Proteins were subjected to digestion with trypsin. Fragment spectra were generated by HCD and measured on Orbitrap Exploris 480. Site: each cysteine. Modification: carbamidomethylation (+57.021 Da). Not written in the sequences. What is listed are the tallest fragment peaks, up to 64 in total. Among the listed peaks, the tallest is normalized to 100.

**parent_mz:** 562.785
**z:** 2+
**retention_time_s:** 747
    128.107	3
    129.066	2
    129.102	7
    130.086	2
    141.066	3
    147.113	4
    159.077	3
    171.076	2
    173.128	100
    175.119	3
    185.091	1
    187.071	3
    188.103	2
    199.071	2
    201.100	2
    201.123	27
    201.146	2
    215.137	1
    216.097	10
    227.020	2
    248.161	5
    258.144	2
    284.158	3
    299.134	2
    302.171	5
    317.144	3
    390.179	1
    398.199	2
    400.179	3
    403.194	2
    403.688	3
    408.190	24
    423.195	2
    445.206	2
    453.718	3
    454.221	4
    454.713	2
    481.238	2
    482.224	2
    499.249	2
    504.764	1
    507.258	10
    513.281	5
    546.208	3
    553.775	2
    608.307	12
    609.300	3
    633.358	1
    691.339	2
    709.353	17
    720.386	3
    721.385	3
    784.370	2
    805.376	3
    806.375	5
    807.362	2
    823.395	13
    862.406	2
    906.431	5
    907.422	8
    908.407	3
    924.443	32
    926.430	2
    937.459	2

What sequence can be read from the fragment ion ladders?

The neutral mass is 1123.555 Da for the 2+ precursor at m/z 562.785.

The y ions, taken from the C-terminus, build up from water plus a proton (19.018):
y1 147.113: +128.095 = K
y2 248.161: +101.048 = T
y3 408.190: +160.029 = C(+57.02)
y4 507.258: +99.068 = V
y5 608.307: +101.049 = T
y6 709.353: +101.046 = T
y7 823.395: +114.042 = N
y8 924.443: +101.048 = T
Last y -> MH+ (whole peptide): 200.12 = possibly L/I + S, or T + V (order not shown)

b ladder, starting at 1.007 for a proton, read from the N-terminus:
b2 201.123: +200.116 = possibly L/I + S, or T + V (order not shown)
b3 302.171: +101.048 = T

Result: [200.116 Da]TNTTVCTK, incomplete where a mass is shown.

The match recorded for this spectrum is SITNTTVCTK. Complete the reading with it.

SI accounts for the 200.116 gap (calc. 200.116).
The peptide's calculated mass is 1123.554 Da.

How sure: high
Assignments: 129.102 y1-H2O, 130.086 y1-NH3, 147.113 y1, 173.128 a2, 188.103 internal TN-CO, 201.123 b2, 215.137 internal IT, 216.097 internal TN, 248.161 y2, 284.158 b3-H2O, 299.134 internal TNT-H2O, 302.171 b3, 317.144 internal TNT, 390.179 y3-H2O, 398.199 b4-H2O, 403.194 y7-H2O²⁺, 403.688 y7-NH3²⁺, 408.190 y3, 453.718 y8-H2O²⁺, 499.249 b5-H2O, 507.258 y4, 553.775 precursor-H2O²⁺, 608.307 y5, 691.339 y6-H2O, 709.353 y6, 806.375 y7-NH3, 823.395 y7, 906.431 y8-H2O, 907.422 y8-NH3, 924.443 y8